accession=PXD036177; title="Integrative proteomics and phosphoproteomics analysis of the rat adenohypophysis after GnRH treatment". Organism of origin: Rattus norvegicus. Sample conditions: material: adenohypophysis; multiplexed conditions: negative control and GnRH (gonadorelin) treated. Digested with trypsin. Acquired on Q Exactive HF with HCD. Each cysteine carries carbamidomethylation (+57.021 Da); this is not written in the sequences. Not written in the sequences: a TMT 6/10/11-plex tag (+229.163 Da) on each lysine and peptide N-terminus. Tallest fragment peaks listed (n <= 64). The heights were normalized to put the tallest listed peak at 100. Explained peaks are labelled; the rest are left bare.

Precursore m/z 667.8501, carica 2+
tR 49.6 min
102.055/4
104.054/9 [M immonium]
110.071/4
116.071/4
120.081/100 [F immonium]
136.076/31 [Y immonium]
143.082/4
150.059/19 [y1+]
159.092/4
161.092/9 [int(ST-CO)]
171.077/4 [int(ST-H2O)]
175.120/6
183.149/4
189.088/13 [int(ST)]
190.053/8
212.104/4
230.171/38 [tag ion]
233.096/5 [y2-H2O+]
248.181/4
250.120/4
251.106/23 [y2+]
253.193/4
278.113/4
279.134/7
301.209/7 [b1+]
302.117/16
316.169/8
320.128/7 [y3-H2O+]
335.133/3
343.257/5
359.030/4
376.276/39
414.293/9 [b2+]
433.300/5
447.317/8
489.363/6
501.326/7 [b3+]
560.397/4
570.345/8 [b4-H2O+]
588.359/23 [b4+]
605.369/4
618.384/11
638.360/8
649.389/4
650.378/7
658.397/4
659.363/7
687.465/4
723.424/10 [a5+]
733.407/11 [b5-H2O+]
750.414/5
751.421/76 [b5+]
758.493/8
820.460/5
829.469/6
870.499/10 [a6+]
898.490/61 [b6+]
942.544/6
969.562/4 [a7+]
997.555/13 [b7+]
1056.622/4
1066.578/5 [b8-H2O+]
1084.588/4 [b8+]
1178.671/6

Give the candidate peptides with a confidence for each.
AISSYFVSTM
Confidence: 99%
Alternative assignments: none found

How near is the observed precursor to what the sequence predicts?
The calculated m/z comes out at 667.8468, for an error of +4.9 ppm.

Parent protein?
Core histone macro-H2A.1 (Macroh2a1, Q02874), residues 329 to 338.

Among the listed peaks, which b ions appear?
b1, b2, b3, b4, b5, b6, b7 and b8.

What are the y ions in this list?
y1 and y2.